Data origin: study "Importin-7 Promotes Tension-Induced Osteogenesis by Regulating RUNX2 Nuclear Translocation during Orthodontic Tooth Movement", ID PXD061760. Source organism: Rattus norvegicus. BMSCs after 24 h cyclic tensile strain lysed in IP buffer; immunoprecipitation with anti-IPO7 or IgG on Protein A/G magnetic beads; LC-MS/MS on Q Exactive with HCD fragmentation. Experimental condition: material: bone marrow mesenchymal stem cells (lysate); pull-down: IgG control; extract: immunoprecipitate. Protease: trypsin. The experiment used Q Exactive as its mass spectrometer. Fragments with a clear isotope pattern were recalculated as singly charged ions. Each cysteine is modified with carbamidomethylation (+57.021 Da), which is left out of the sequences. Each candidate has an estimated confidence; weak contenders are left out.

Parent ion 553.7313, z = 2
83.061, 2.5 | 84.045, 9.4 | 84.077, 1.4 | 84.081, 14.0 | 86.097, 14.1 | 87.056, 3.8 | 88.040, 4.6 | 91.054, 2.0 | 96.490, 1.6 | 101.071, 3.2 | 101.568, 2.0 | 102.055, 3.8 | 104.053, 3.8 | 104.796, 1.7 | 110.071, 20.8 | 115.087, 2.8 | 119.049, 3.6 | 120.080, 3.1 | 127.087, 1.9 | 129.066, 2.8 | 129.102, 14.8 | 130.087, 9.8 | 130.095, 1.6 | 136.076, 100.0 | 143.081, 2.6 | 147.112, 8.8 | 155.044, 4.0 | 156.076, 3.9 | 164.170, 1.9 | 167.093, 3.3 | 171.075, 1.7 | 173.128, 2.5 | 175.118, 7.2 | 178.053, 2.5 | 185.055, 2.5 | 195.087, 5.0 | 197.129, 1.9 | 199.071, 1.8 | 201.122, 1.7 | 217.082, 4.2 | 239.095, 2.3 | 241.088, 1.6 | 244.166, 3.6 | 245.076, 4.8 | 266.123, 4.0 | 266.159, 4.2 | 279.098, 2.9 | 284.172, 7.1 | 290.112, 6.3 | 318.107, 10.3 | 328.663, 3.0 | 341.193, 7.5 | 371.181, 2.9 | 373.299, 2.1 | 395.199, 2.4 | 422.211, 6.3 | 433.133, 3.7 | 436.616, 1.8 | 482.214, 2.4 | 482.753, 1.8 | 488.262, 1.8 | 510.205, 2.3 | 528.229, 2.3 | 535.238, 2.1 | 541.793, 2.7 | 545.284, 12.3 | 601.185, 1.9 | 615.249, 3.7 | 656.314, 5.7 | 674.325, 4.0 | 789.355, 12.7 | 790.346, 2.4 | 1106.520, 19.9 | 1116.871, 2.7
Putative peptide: GN[Ammonia-loss]YDEGFGHK, probability 75%
Ion assignments: immonium E-H2O (84.045), immonium K-NH3 (84.081), immonium D (88.040), immonium E (102.055), immonium H (110.071), immonium F (120.080), y1-H2O (129.102), y1-NH3 (130.087), immonium Y (136.076), y1 (147.112), b2 (155.044), internal GH-CO (167.093), internal GH (195.087), internal DE-CO (217.082), internal DE (245.076), y2-H2O (266.159), internal YD (279.098), y2 (284.172), a3 (290.112), b3 (318.107), y6-H2O++ (328.663), y3 (341.193), b4 (433.133), y4 (488.262), y5 (545.284), b6-H2O (601.185), y6-H2O (656.314), y6 (674.325), y7 (789.355)